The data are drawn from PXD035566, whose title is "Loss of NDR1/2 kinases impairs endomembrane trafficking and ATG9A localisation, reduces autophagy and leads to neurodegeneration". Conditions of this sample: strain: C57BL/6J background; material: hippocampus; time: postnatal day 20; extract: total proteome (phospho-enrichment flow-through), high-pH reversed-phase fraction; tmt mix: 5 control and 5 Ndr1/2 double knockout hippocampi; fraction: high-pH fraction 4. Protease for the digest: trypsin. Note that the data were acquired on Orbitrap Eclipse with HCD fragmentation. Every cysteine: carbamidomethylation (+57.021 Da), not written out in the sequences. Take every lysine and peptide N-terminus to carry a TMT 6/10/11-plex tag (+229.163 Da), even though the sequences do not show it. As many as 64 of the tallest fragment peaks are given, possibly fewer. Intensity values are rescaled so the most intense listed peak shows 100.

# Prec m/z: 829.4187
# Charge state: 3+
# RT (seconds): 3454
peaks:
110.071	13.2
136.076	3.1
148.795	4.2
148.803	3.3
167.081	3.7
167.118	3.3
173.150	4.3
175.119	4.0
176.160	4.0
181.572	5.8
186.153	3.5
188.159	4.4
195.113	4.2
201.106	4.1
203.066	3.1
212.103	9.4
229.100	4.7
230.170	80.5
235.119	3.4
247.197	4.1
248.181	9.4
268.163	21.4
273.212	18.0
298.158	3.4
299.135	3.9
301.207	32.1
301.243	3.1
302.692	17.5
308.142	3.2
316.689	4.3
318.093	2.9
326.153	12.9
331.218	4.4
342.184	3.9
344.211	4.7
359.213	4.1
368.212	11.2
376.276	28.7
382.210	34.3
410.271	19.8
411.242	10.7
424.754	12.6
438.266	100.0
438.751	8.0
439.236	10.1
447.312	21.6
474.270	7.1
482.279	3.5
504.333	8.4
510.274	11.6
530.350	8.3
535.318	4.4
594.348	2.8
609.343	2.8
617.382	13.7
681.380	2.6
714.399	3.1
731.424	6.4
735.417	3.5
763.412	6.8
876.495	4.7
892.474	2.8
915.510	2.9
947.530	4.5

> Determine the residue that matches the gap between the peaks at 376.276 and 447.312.
That is a gap of 71.036, so it matches alanine (A) (residue mass 71.037).

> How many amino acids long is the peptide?
20 residues long.

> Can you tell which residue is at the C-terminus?
K (lysine).

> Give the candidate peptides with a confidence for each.
AHPPMIAVGSDDSSPNSM[+15.9949]AK, almost certain, 99%

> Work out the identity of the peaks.
  110.071 Imm-H
  167.118 internal PP-CO
  195.113 internal PP
  201.106 internal PM-CO
  203.066 internal SD
  212.103 internal PN
  229.100 internal PM
  230.170 cleaved tag
  235.119 internal HP
  268.163 b3(2+)
  273.212 a1
  299.135 internal SPN
  301.207 b1
  316.689 b4(2+)
  318.093 internal SDD
  326.153 internal PPM
  342.184 internal PMI
  376.276 y1
  382.210 b5(2+)
  410.271 a2
  438.266 b2
  438.751 b6(2+)
  439.236 internal PPMI
  447.312 y2
  474.270 b7(2+)
  510.274 internal PPMIA
  530.350 y3-CH4SO
  535.318 b3
  594.348 y3
  609.343 internal PPMIAV
  617.382 y4-CH4SO
  681.380 y4
  731.424 y5-CH4SO
  735.417 a5
  763.412 b5
  876.495 b6
  892.474 y6
  915.510 y7-CH4SO
  947.530 b7

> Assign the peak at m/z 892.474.
The m/z 892.474 peak is y6, meaning the last 6 residues (PNSMAK), charge 1+.

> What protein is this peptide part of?
Nucleoporin SEH1 (Seh1l, Q8R2U0), residues 177 to 196.